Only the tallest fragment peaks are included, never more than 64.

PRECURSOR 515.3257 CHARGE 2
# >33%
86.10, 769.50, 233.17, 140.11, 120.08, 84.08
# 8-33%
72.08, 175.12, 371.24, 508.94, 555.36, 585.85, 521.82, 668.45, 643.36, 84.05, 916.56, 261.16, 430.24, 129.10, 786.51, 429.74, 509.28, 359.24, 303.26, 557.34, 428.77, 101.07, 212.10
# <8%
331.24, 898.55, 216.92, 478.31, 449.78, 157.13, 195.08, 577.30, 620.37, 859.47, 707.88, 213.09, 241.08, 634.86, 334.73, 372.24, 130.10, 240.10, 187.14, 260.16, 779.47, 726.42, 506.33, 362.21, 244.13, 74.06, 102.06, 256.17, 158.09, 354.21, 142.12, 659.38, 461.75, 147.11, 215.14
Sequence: IFTLK[Propionyl]PVR, highly likely
Chemical formula: C50H84N12O11
Calculated mass: 1028.6383 Da
Error: -1.4 ppm
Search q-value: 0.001
Protein: Nucleoporin SEH1 (SEH1L, Q96EE3)
Protein positions: 247-254
Taxon: Homo sapiens
Residues the ladder does not order: P6-V7
What each peak is: imm(V) at 72.08, imm(T) at 74.06, imm(L/I) at 86.10, imm(F) at 120.08, y1-NH3 at 158.09, y1 at 175.12, internal TL-CO at 187.14, internal TL at 215.14, a2 at 233.17, b2 at 261.16, y5 2+ at 334.73, y3-NH3 at 354.21, b3 at 362.21, y3 at 371.24, y7-H2O 2+ at 449.78, p-H2O 2+ at 506.33, y4 at 555.36, y5 at 668.45, y6 at 769.50, y7-H2O at 898.55, y7 at 916.56

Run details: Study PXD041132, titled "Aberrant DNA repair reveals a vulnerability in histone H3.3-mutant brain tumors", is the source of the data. The sample material stems from Homo sapiens. Peptides were produced with trypsin as the protease. Precursors were fragmented using HCD; instrument: Q Exactive HF.